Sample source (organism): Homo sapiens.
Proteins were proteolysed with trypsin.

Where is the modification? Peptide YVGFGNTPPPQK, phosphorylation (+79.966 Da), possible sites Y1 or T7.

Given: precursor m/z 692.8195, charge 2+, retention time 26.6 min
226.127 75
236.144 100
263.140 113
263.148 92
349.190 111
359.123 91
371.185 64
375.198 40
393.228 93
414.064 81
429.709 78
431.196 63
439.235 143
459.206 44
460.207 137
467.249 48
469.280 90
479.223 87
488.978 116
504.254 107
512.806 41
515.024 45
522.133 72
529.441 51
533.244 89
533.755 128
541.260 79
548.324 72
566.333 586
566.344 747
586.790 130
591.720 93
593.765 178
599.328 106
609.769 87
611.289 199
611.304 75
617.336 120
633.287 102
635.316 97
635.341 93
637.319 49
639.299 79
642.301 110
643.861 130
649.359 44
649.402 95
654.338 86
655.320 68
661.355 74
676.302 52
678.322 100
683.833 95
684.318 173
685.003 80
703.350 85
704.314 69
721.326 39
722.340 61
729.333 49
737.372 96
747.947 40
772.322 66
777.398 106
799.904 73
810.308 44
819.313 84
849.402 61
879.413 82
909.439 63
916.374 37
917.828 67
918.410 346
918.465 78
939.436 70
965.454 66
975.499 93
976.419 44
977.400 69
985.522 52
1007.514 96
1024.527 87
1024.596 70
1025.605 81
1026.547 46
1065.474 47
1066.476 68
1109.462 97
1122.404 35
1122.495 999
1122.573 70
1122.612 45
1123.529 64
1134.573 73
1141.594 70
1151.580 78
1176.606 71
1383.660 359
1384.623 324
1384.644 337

Supporting ion data: y11(2+) at 611.289, y8 at 918.410 and y10 at 1122.495. Fit: T7, not Y1. So it is T7: YVGFGNT[Phospho]PPPQK.

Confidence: 99%
Identified fragments: y4 (469.280), y5 (566.333), y7(2+) (431.196), y8 (918.410), y9 (1065.474), y9(2+) (533.244), y10 (1122.495), y11(2+) (611.289), b2 (263.140), b7 (819.313), b8 (916.374), y6-H3PO4 (649.359), y6-H2O (729.333), y10-H3PO4 (1024.527), b7-H3PO4 (721.326), precursor-NH3(2+) (684.318), precursor (1384.644)